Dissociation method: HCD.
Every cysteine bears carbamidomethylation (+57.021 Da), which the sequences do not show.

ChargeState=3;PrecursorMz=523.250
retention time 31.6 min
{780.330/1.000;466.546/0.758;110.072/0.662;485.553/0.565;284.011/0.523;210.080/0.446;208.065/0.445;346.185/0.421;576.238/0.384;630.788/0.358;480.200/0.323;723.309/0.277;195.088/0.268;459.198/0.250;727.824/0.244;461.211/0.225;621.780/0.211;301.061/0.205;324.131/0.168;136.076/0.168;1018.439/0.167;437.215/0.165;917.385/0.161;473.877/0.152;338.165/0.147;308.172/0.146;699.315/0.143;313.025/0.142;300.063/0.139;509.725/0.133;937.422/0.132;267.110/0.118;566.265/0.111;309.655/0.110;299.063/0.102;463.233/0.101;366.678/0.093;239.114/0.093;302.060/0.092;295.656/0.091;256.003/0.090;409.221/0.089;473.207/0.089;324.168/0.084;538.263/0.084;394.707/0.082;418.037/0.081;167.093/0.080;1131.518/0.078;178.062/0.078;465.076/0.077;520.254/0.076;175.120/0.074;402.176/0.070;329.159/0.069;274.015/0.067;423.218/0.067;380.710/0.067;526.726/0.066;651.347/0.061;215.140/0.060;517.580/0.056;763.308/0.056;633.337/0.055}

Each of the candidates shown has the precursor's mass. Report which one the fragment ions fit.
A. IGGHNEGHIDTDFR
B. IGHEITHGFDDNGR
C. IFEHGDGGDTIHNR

Candidate B.

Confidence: 0.99
Matched peaks: 780.330 -> y7 | 466.546 -> y12+++ | 110.072 -> immonium H | 485.553 -> y13+++ | 346.185 -> y3 | 576.238 -> y5 | 630.788 -> y11++ | 723.309 -> y6 | 195.088 -> int. GH | 459.198 -> y8++ | 727.824 -> y13++ | 461.211 -> y4 | 621.780 -> y11-H2O++ | 324.131 -> int. GHE | 1018.439 -> y9 | 437.215 -> b4 | 917.385 -> y8 | 308.172 -> b3 | 699.315 -> y12++ | 509.725 -> y9++ | 267.110 -> int. HE | 566.265 -> y10++ | 239.114 -> int. TH | 409.221 -> a4 | 394.707 -> b7++ | 167.093 -> int. GH-CO | 1131.518 -> y10 | 175.120 -> y1 | 329.159 -> y3-NH3 | 423.218 -> b8++ | 651.347 -> b6 | 215.140 -> int. IT | 763.308 -> y7-NH3 | 633.337 -> b6-H2O